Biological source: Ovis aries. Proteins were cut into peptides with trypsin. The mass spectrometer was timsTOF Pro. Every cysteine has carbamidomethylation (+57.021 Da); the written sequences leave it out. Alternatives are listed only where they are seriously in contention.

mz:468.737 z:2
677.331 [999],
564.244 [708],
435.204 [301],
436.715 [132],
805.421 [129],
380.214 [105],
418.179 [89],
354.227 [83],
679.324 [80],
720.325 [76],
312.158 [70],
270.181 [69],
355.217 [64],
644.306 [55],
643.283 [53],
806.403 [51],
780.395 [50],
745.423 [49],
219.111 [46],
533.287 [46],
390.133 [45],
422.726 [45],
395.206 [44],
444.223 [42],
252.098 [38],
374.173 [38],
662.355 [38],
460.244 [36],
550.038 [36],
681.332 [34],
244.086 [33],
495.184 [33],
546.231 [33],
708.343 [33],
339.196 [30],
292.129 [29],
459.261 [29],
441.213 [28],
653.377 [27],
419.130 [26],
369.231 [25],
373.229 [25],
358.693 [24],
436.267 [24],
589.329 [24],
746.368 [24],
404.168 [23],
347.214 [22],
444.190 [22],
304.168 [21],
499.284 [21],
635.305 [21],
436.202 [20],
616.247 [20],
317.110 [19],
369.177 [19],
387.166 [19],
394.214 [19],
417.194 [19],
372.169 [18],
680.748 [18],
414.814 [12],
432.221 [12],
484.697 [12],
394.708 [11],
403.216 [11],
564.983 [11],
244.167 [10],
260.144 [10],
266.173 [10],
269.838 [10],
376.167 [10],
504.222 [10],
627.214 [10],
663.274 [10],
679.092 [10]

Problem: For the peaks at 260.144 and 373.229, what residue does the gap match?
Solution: A residue mass of 113.084, that of leucine or isoleucine (L/I), matches the observed gap of 113.085.

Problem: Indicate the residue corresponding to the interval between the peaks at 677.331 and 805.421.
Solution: The residue matching the gap of 128.090 is lysine (K), residue mass 128.095.

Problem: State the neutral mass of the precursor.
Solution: Result 935.459 Da; calc: (m/z − 1.00728) × 2.

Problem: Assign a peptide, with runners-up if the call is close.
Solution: MKIEMER (98%)

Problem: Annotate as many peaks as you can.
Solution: 435.204 is y3, 564.244 is y4, 677.331 is y5, 805.421 is y6, 403.216 is y6^2+, 260.144 is b2, 373.229 is b3, 417.194 is y3-H2O, 418.179 is y3-NH3, 546.231 is y4-H2O, 394.214 is y6-H2O^2+, 394.708 is y6-NH3^2+, 355.217 is b3-H2O, 374.173 is internal-IEM, 390.133 is internal-EME